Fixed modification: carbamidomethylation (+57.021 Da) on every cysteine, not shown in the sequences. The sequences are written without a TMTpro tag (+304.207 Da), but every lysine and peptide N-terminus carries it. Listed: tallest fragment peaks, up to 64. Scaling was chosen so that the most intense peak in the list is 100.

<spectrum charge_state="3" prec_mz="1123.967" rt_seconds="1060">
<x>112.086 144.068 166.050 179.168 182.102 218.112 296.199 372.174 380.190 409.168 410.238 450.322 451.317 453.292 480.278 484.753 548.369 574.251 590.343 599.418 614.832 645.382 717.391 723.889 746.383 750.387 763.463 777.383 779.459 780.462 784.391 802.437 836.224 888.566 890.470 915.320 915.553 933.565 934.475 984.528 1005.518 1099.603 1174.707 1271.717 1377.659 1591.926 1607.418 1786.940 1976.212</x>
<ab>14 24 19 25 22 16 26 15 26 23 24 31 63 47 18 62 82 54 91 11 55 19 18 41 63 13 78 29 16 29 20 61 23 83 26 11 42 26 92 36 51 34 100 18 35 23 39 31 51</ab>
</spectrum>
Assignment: GIDPDSPLFQAILDNPVVQLGLTNPK
ID confidence: highly likely
Elemental formula: C141[13C]14H251N33[15N]4O45
Calculated mass: 3368.8841 Da
Share of listed intensity explained: 32%
Cleavages seen: 8 of 25
Order not shown by the fragments: G1-D3, P4-L8, F9-D14, N15-V18, Q19-L20, G21-L22, T23-N24
Fragment assignments: 451.317 (y(1)); 548.369 (y(2)); 763.463 (y(4)); 933.565 (y(6)); 1174.707 (y(8)); 590.343 (b(3)); 1099.603 (b(8)); 1786.940 (b(14)); 645.382 (y(3)-NH3); 915.553 (y(6)-H2O); 410.238 (NPVV internal)

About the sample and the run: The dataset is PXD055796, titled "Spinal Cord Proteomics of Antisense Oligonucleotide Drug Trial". Sample origin: Homo sapiens. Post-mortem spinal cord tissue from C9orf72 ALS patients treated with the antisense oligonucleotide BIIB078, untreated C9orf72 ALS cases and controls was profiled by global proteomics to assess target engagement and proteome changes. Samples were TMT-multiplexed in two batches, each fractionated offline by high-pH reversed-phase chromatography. Cleavage enzyme: trypsin. Peptides were fragmented with HCD and the spectra were recorded on Orbitrap Astral.